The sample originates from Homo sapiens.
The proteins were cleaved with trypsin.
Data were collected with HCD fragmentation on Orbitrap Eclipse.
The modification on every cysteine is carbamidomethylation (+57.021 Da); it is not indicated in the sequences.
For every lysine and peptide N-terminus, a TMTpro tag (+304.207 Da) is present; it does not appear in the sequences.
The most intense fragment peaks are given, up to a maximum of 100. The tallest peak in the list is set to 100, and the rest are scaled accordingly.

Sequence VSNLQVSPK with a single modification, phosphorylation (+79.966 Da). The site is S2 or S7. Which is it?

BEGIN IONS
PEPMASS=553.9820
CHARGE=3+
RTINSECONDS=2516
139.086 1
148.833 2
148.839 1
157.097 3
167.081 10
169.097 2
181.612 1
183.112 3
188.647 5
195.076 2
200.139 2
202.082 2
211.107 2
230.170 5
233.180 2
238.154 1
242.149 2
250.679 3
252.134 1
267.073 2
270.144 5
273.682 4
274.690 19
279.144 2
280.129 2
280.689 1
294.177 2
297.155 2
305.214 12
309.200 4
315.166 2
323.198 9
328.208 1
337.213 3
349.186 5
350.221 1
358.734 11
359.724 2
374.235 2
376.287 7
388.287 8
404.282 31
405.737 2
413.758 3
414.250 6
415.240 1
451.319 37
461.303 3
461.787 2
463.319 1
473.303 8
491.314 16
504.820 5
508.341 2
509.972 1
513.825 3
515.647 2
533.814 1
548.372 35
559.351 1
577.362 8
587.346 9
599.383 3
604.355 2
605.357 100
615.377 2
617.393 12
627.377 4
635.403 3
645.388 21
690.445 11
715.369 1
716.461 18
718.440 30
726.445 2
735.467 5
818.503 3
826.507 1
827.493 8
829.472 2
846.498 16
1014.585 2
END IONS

A modification at S7 accounts for b2 at 491.314, b3 at 605.357 and b4 at 718.440, whereas one at S2 does not. The modified residue is S7: VSNLQVS(ph)PK.

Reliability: very strong, 99%
Labelled peaks: {"202.082": "int SN", "242.149": "int LQ", "267.073": "int VS(ph)", "274.690": "y2²⁺", "297.155": "int SNL-H2O", "305.214": "whole tag", "309.200": "y3-H3PO4²⁺", "315.166": "int SNL", "349.186": "y3-H2O²⁺", "358.734": "y4-H3PO4²⁺", "376.287": "a1", "404.282": "b1", "451.319": "y1", "463.319": "a2", "473.303": "b2-H2O", "491.314": "b2", "548.372": "y2", "577.362": "a3", "587.346": "b3-H2O", "605.357": "b3", "617.393": "y3-H3PO4", "690.445": "a4", "715.369": "y3", "716.461": "y4-H3PO4", "718.440": "b4", "818.503": "a5", "829.472": "b5-NH3", "846.498": "b5", "1014.585": "b7-H3PO4"}